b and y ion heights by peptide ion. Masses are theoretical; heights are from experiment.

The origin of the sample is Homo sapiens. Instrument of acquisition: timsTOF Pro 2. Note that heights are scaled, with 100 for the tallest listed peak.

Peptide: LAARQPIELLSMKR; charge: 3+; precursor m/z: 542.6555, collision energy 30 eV
270.67 100 b5²⁺
317.69 52 y5²⁺
375.73 31 b7²⁺
412.27 12 b4
434.25 68 y3
438.75 27 y7²⁺
440.26 91 b8²⁺
521.29 88 y4
540.33 56 b5
634.37 64 y5
721.42 85 y12²⁺
726.42 67 b13²⁺
747.45 11 y6
750.46 30 b7
756.94 64 y13²⁺
876.50 42 y7
879.50 82 b8
989.58 36 y8
992.59 60 b9
1086.63 49 y9
1105.67 11 b10

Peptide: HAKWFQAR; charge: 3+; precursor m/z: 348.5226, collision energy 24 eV
246.16 46 y2
262.14 100 b4²⁺
374.21 55 y3
521.28 88 y4
523.28 64 b4
707.36 17 y5

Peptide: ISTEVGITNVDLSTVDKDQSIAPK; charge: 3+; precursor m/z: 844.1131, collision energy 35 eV
302.17 9 b3
315.20 23 y3
428.29 17 y4
431.21 61 b4
443.75 45 y8²⁺
530.28 69 b5
587.30 9 b6
643.38 25 y6
700.39 47 b7
701.38 51 y13²⁺
801.44 9 b8
865.45 40 y16²⁺
915.98 42 y17²⁺
972.52 54 y18²⁺
1001.03 100 y19²⁺
1001.53 52 y9
1050.56 88 y20²⁺
1100.59 22 y10
1115.08 89 y21²⁺
1129.57 19 b11
1165.61 27 y22²⁺
1201.64 8 y11
1209.12 47 y23²⁺
1288.67 21 y12
1401.76 10 y13
1516.79 8 y14

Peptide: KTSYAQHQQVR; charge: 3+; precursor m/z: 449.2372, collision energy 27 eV
340.17 89 b6²⁺
402.25 30 y3
433.73 63 y7²⁺
515.26 100 y8²⁺
530.30 54 y4
551.28 34 b5
558.78 73 y9²⁺
609.30 93 y10²⁺
667.36 45 y5
679.34 51 b6
795.42 35 y6
866.46 52 y7

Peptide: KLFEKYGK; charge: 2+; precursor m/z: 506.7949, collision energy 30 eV
367.20 100 y3
389.25 10 b3
495.29 46 y4
518.30 28 b4
624.34 19 y5
771.40 17 y6
866.48 16 b7
884.49 47 y7

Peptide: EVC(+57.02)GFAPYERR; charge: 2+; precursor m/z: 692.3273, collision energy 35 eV
331.22 60 y2
389.15 26 b3
446.17 20 b4
593.24 54 b5
664.28 44 b6
720.38 100 y5
761.33 44 b7
791.42 42 y6
938.48 92 y7
995.51 54 y8
1155.54 94 y9
1209.54 20 b10

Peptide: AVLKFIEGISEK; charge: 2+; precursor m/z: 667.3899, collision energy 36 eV
276.16 49 y2
363.19 65 y3
412.29 58 b4
476.27 59 y4
533.29 74 y5
559.36 51 b5
662.34 50 y6
672.44 55 b6
775.42 54 y7
801.49 14 b7
858.51 28 b8
922.49 96 y8
1050.58 100 y9
1163.67 49 y10
1187.67 14 b11

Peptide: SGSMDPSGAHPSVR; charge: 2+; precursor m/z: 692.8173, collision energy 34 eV
361.22 19 y3
363.13 32 b4
458.27 100 y4
478.16 9 b5
595.33 24 y5
662.24 9 b7
719.27 22 b8
723.39 20 y7
790.30 11 b9
810.42 37 y8
907.47 54 y9
927.36 40 b10
1022.50 39 y10
1153.54 20 y11
1210.52 34 b13
1240.57 19 y12

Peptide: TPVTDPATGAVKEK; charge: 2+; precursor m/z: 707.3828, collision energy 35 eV
276.16 9 y2
298.18 49 b3
399.22 37 b4
404.25 19 y3
503.32 30 y4
514.25 86 b5
574.36 17 y5
631.38 18 y6
682.34 7 b7
732.43 33 y7
803.46 31 y8
900.51 58 y9
1010.52 27 b11
1015.54 18 y10
1116.59 100 y11
1215.66 19 y12

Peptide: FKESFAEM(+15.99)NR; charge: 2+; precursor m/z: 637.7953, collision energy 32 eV
276.17 89 b2
405.21 31 b3
492.25 100 b4
565.24 52 y4
636.28 15 y5
710.35 68 b6
870.38 56 y7
999.42 65 y8